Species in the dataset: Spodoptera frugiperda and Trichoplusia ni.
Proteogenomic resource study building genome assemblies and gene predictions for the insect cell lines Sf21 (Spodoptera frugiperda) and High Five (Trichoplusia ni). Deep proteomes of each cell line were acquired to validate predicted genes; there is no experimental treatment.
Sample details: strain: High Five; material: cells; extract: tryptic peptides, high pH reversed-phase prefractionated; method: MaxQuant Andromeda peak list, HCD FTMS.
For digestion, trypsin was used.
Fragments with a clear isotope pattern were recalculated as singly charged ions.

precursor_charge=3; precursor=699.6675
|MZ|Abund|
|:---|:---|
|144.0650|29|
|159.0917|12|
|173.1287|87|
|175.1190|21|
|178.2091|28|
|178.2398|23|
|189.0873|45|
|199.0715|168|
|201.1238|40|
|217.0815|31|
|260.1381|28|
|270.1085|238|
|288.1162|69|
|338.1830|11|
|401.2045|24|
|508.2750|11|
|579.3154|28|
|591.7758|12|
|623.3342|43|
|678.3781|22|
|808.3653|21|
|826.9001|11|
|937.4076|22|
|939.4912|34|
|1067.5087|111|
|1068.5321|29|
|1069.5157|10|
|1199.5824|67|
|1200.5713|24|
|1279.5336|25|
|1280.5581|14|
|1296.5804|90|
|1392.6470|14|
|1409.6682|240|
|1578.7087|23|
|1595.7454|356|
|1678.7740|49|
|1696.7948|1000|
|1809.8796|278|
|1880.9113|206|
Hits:
1. DTAITWLNDLESDERYR (99%)
Modified residues: none
Chemical formula: C90H137N25O33
Theoretical neutral mass: 2095.9811 Da
Precursor error: -0.2 ppm
Intensity explained: 86%
Backbone bonds with an ion: 11 of 16
Source protein: UDP-glucose:glycoprotein glucosyltransferase (LOC113492729, A0A7E5VCZ8)
Location: 462-478
Taxon: Trichoplusia ni
Precursor neutral mass: 2095.981 Da
What each peak is: y1 +R at 175.1190 | y2 +Y at 338.1830 | y4 +ER at 623.3342 | y8 at 1067.5087 | y9^2 +D at 591.7758 | y10 +N at 1296.5804 | y11 +L at 1409.6682 | y12 +W at 1595.7454 | y13 +T at 1696.7948 | y14 +I at 1809.8796 | y15 +A at 1880.9113 | b2 +DT at 217.0815 | b3 +A at 288.1162 | b4 +I at 401.2045 | y6-17 at 808.3653 | y7-17 at 937.4076 | y11-17 at 1392.6470 | y12-17 at 1578.7087 | y13-18 at 1678.7740 | b2-18 at 199.0715 | b3-18 at 270.1085 | a2 at 189.0873 | imm. W at 159.0917